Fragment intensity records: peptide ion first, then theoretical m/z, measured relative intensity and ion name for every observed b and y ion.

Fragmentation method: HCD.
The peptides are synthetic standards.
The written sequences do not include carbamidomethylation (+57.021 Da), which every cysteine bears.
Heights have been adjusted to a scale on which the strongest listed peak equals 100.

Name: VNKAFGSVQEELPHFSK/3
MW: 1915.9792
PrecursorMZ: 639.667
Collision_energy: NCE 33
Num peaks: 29
147.113 15 y1
214.119 10 b2
234.145 14 y2
308.166 9 y5(2+)
342.214 4 b3
364.708 2 y6(2+)
381.213 28 y3
413.251 13 b4
466.253 2 b9(2+)
518.272 20 y4
557.780 2 y9(2+)
560.319 6 b5
607.314 3 y10(2+)
615.325 100 y5
704.373 20 b7
728.409 17 y6
752.875 3 y13(2+)
788.394 3 y14(2+)
803.441 9 b8
842.428 2 b15(2+)
852.441 6 y15(2+)
857.452 18 y7
909.463 3 y16(2+)
931.500 2 b9
986.494 30 y8
1114.553 11 y9
1189.585 3 b11
1213.621 2 y10
1357.675 3 y12

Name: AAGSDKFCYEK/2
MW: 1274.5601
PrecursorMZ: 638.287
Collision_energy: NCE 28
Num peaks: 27
143.081 31 b2
147.113 35 y1
200.103 8 b3
276.155 15 y2
287.135 6 b4
402.162 10 b5
419.182 3 b8(2+)
437.710 3 y6(2+)
439.219 11 y3
495.223 4 y7(2+)
500.713 1 b9(2+)
530.257 7 b6
538.740 20 y8(2+)
565.235 2 b10(2+)
567.250 100 y9(2+)
599.249 17 y4
602.769 73 y10(2+)
677.325 8 b7
746.318 28 y5
837.356 12 b8
874.413 19 y6
989.440 18 y7
1000.419 12 b9
1076.472 8 y8
1129.462 22 b10
1133.493 39 y9
1204.530 3 y10

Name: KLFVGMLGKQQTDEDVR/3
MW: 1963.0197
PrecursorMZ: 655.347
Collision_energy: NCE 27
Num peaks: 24
175.119 20 y1
242.186 11 b2
274.187 100 y2
389.255 5 b3
488.323 9 b4
495.728 4 y8(2+)
518.257 11 y4
551.826 6 b10(2+)
588.286 9 y10(2+)
615.855 5 b11(2+)
633.284 8 y5
644.828 12 y11(2+)
666.379 3 b12(2+)
710.348 10 y12(2+)
723.892 6 b13(2+)
734.332 15 y6
738.859 51 y13(2+)
788.393 30 y14(2+)
845.927 70 b15(2+)
861.928 81 y15(2+)
918.470 43 y16(2+)
974.586 9 b9
990.449 20 y8
1175.565 8 y10

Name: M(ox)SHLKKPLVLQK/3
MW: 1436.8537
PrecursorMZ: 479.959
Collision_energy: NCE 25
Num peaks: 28
147.113 21 y1
235.075 9 b2
275.171 4 y2
307.160 1 b5(2+)
349.234 100 y6(2+)
371.207 53 b6(2+)
372.134 8 b3
388.255 9 y3
413.281 15 y7(2+)
419.734 10 b7(2+)
476.276 18 b8(2+)
477.329 8 y8(2+)
485.218 16 b4
487.324 26 y4
525.810 14 b9(2+)
533.871 11 y9(2+)
582.352 20 b10(2+)
600.408 15 y5
602.400 29 y10(2+)
613.313 19 b5
645.916 13 y11(2+)
646.381 30 b11(2+)
697.461 59 y6
741.408 29 b6
825.556 4 y7
951.544 1 b8
953.651 1 y8
1050.613 1 b9